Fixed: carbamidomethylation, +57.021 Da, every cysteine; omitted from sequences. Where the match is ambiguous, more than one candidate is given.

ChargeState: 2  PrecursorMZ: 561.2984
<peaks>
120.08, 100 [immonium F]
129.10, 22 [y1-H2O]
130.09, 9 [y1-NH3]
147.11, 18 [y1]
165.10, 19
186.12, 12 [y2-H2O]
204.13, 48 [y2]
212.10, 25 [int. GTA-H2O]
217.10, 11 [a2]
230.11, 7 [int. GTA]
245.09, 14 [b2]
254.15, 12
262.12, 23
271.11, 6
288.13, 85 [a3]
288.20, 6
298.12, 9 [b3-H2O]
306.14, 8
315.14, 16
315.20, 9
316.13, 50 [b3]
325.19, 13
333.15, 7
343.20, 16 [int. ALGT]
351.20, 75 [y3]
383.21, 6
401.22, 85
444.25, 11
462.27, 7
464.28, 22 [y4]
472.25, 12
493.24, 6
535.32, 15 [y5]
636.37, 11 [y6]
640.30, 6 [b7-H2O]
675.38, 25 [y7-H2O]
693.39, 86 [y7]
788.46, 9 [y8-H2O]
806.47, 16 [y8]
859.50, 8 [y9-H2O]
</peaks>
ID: FN[Ammonia-loss]ALGTALFGK
Match probability: 0.65
Not ruled out: other 0.35
Neutral mass: 1120.582 Da

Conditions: The sample comes from Flavobacterium johnsoniae UW101. Sample details: strain: UW101; material: soluble fraction; extract: SDS-PAGE gel bands, trypsin digest. Digestion enzyme: trypsin. What were the spectra measured on? Orbitrap Fusion Lumos.